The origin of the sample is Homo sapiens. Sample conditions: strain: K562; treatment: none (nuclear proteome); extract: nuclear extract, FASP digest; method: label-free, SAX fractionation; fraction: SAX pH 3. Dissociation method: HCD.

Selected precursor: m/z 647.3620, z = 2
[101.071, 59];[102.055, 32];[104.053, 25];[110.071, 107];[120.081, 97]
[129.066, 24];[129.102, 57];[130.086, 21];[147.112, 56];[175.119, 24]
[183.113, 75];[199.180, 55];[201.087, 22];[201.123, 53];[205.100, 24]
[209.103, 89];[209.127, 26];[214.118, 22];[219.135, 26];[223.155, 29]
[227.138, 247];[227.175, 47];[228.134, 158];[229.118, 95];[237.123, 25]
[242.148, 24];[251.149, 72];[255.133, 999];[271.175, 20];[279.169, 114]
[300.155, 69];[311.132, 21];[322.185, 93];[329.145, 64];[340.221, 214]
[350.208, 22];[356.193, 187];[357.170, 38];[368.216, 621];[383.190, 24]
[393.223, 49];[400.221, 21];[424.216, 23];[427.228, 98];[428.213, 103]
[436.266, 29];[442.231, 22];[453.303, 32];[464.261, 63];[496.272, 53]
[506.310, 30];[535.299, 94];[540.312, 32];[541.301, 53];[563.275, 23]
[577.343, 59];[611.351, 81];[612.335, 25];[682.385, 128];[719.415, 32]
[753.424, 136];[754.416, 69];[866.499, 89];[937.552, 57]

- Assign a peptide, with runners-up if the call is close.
  GAVEALAAALAHIS (99%)

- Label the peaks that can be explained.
  a2 101.071
imm. E 102.055
imm. H 110.071
b2 129.066
y2-H2O 201.123
internal-AAA 214.118
y2 219.135
b3 228.134
internal-AVE 300.155
internal-LAH 322.185
y3 356.193
b4 357.170
y8-H2O²⁺ 368.216
internal-ALAH 393.223
a5 400.221
y4 427.228
b5 428.213
y5 540.312
b6 541.301
y6 611.351
b7 612.335
y7 682.385
y8 753.424
b9 754.416
y9 866.499
y10 937.552

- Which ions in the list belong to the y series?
  y2, y3, y4, y5, y6, y7, y8, y9 and y10.

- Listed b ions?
  b2, b3, b4, b5, b6, b7 and b9.

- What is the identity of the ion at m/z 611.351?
  m/z 611.351 is labelled y6, which refers to the last 6 residues (ALAHIS), charge 1+.

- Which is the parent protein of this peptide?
  Nucleolar RNA helicase 2 (DDX21, Q9NR30), residues 606 to 619.